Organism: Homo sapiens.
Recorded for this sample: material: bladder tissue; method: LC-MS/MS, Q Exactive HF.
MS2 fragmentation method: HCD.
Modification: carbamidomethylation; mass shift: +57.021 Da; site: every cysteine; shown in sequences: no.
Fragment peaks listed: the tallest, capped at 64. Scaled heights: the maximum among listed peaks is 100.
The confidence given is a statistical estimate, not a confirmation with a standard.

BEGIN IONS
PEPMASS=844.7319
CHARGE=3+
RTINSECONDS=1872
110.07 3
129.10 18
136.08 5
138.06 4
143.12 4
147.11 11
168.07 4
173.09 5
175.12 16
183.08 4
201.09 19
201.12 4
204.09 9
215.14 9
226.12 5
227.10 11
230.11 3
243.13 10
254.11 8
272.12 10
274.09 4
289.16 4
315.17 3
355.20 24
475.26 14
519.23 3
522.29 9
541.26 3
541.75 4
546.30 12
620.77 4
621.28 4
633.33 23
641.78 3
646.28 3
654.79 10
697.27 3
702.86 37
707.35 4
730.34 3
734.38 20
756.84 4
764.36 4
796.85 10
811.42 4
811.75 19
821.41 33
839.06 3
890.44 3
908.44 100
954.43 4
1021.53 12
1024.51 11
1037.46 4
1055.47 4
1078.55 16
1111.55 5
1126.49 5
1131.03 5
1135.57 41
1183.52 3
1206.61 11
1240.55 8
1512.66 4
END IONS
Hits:
  EAAPEKPQDDSGTAGGISSTSASVNR [99%]
Mods: none | Error: +0.1 ppm | Matched intensity: 63% | From protein: E3 ubiquitin-protein ligase UBR4 (UBR4, Q5T4S7) | Residues: 3769-3794 | Protein's organism: Homo sapiens | Residues whose order the peaks leave open: E1-A2, P4-T13, S23-V24
Annotation:
908.44,y9
1135.57,y12
821.41,y8
355.20,internal PEK
633.33,y6
734.38,y7
201.09,b2
1078.55,y11
175.12,y1
475.26,y4
1021.53,y10
546.30,y5
1206.61,y13
227.10,internal PE
272.12,b3
654.79,b13-H2O++
254.11,b3-H2O
173.09,a2
1131.03,y23++
226.12,internal PQ
289.16,y2
183.08,b2-H2O
201.12,internal IS
315.17,internal GGIS
890.44,y9-H2O
839.06,p-NH3+++
230.11,internal GTA